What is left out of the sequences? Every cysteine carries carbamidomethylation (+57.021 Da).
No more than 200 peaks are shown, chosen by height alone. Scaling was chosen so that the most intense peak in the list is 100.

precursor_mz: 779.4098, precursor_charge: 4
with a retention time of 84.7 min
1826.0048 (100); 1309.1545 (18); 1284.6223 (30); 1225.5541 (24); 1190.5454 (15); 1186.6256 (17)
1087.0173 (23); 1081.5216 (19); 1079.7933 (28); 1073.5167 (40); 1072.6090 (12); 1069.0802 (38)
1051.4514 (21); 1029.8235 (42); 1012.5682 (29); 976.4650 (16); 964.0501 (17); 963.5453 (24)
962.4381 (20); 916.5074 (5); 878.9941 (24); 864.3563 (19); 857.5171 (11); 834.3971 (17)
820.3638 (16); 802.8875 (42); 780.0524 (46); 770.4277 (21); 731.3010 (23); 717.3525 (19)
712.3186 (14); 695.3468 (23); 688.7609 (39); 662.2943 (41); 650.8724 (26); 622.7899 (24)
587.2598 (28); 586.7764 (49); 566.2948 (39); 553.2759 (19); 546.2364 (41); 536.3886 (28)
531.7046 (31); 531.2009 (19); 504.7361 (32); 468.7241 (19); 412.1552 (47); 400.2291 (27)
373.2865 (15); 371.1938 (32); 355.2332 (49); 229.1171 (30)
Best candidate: ESFNRDNVEVVAINDLLDVDHLAYLLK, probability 90%
PTMs: none | Calculated mass: 3113.6033 Da | Error: +2.2 ppm | Cleavages seen: 7 of 26 | Observed mass: 3113.610 Da | Order not fixed by the main ion series: E1-V8, A12-L17, D18-D20, H21-Y24, L25-K27
Annotation: 1826.0048 y16+, 586.7764 b10-H2O++, 546.2364 b9++, 1012.5682 y18++, 587.2598 b10-NH3++, 731.3010 b6-H2O+, 962.4381 b8+, 1186.6256 y10+, 373.2865 y3+, 1190.5454 b10+, 857.5171 y7+

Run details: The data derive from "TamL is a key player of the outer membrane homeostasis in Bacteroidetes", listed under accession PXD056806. The sample derives from Flavobacterium johnsoniae. Protease for the digest: trypsin. The data come from timsTOF Pro.